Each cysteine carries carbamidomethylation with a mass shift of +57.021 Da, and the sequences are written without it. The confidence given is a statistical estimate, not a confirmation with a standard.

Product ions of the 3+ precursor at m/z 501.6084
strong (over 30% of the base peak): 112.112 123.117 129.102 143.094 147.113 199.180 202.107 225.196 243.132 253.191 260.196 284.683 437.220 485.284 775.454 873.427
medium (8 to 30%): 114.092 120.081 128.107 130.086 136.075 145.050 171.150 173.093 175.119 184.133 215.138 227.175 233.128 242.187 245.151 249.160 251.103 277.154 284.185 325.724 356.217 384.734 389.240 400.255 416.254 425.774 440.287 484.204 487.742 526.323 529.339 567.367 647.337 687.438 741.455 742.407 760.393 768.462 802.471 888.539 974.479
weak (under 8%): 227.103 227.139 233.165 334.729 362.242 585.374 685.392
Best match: [Delta:H(2)C(2)]-ILYLTPEQEKDK [strong]
Theoretical neutral mass: 1501.8028 Da
Error: +0.4 ppm
Cleavages seen: 6 of 11
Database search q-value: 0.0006
Measured neutral mass: 1501.803 Da
Order not shown by the fragments: I1-L2, P6-E7, Q8-D11
Identified fragments:
m/z 147.113: y1
m/z 647.337: y5
m/z 873.427: y7
m/z 437.220: y7++
m/z 974.479: y8
m/z 487.742: y8++
m/z 253.191: b2
m/z 416.254: b3
m/z 529.339: b4
m/z 129.102: y1-H2O
m/z 130.086: y1-NH3
m/z 112.112: a1
m/z 225.196: a2
m/z 484.204: int PEQE
m/z 136.075: Imm-Y

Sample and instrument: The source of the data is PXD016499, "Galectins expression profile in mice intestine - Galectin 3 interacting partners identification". Derived from Mus musculus. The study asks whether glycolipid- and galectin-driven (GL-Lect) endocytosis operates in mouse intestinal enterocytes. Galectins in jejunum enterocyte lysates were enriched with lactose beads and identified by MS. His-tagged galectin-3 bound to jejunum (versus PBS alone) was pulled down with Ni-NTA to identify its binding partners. Conditions of this sample: strain: C57BL/6; material: jejunum enterocytes. Digestion protease: trypsin. The fragmentation method was HCD.